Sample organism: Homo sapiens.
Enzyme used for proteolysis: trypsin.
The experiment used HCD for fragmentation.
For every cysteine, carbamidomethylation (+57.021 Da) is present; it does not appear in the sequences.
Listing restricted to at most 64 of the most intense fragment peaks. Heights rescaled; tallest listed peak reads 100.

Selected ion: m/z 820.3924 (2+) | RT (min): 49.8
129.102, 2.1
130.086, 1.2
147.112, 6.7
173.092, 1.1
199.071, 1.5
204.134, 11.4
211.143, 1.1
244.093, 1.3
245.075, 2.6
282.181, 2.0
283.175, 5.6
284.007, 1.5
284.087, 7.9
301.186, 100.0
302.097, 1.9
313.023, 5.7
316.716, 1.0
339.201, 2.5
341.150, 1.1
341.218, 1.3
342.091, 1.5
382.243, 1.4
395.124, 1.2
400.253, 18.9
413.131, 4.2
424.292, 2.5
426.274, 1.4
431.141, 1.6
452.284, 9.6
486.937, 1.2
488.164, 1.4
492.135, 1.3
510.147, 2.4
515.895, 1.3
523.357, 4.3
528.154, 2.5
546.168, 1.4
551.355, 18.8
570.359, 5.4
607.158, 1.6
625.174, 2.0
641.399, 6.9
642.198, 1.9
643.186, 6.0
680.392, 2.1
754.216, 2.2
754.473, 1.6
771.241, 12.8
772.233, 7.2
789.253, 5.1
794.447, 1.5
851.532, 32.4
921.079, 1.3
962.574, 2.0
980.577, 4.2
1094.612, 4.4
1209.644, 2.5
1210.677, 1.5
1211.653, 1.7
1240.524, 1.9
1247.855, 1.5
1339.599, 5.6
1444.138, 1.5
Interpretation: EGDEDNQ[+0.9840]PLAGLVPGK
Probability: 0.98
PTMs: deamidation on Q7
Theoretical neutral mass: 1638.7737 Da
Precursor error: -2.1 ppm
Bonds covered: 12 of 15
Source protein: Protein PALS1 (PALS1, Q8N3R9)
Location: 395-410
Neutral mass: 1638.770 Da
Peak annotations: 129.102 y1-H2O, 130.086 y1-NH3, 147.112 y1, 204.134 y2, 211.143 int. PL, 244.093 int. NQ[+0.9840], 245.075 int. DE, 282.181 int. PLA, 283.175 y3-H2O, 284.087 b3-H2O, 301.186 y3, 302.097 b3, 339.201 int. PLAG, 341.218 int. AGLV, 382.243 y4-H2O, 400.253 y4, 413.131 b4-H2O, 426.274 y9 2+, 431.141 b4, 452.284 int. PLAGL, 488.164 int. EDNQ[+0.9840], 528.154 b5-H2O, 546.168 b5, 551.355 int. PLAGLV, 570.359 y6, 641.399 y7, 642.198 b6-H2O, 643.186 b6-NH3, 754.473 y8, 771.241 b7-H2O, 772.233 b7-NH3, 789.253 b7, 851.532 y9, 980.577 y10, 1094.612 y11, 1209.644 y12, 1240.524 b12, 1339.599 b13